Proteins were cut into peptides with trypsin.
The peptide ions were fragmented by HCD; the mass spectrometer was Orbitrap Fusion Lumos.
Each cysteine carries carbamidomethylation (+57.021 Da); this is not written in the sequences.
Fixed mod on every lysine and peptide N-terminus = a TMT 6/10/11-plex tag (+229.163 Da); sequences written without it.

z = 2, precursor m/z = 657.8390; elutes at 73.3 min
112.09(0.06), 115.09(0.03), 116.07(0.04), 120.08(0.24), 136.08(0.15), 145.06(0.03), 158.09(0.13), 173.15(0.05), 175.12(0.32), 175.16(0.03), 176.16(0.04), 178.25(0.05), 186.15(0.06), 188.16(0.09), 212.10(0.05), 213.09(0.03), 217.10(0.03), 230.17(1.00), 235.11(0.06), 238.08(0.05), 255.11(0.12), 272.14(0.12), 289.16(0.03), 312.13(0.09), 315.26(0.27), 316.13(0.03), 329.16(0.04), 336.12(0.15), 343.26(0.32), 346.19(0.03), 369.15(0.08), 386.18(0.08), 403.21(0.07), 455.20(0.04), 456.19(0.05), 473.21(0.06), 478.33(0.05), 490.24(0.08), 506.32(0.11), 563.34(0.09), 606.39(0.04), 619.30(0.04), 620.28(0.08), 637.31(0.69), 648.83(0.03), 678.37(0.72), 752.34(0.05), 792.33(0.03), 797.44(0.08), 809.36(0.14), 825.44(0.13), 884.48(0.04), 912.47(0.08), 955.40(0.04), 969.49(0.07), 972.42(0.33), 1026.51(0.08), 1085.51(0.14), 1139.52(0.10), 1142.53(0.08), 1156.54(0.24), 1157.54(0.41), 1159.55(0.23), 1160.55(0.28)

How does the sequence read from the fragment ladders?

The precursor ion at m/z 657.8390 carries charge 2+, so its neutral mass is 1313.663 Da.

Reading from the C-terminal end, the y series starts at water plus a proton (19.018):
y1 175.12: +156.10 = R
y2 289.16: +114.04 = N
y3 346.19: +57.03 = G
y4 403.21: +57.02 = G
y5 490.24: +87.03 = S
y6 637.31: +147.07 = F
y7 752.34: +115.03 = D
y8 809.36: +57.02 = G
y9 972.42: +163.06 = Y
How far from the last y ion to MH+? 342.25 = L/I with the terminal +229.16

From a start of one proton (1.007), the b ions read from the N-terminal end:
b1 343.26: +342.25 = L/I with the terminal +229.16
b2 506.32: +163.06 = Y
b3 563.34: +57.02 = G
b4 678.37: +115.03 = D
b5 825.44: +147.07 = F
b6 912.47: +87.03 = S
b7 969.49: +57.02 = G
b8 1026.51: +57.02 = G
What is left from the last b ion to MH+ less water: 270.15 = perhaps N + R (order unknown)

The spectrum matches LYGDFSGGNR, whose calculated mass is 1313.657 Da. The masses do not tell L from I, so that choice is not read from the ladders.

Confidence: near certain
Interpreted peaks:
112.09  Imm-R-NH3
120.08  Imm-F
136.08  Imm-Y
145.06  int(SG)
158.09  y1-NH3
175.12  y1
217.10  int(FS-H2O)
230.17  intact tag
235.11  int(FS)
272.14  y2-NH3
289.16  y2
315.26  a1
316.13  int(SGGN)
329.16  y3-NH3
336.12  int(YGD)
343.26  b1
346.19  y3
386.18  y4-NH3
403.21  y4
473.21  y5-NH3
478.33  a2
490.24  y5
506.32  b2
563.34  b3
619.30  y6-H2O
620.28  y6-NH3
637.31  y6
648.83  precursor-H2O++
678.37  b4
752.34  y7
792.33  y8-NH3
797.44  a5
809.36  y8
825.44  b5
884.48  a6
912.47  b6
955.40  y9-NH3
969.49  b7
972.42  y9
1026.51  b8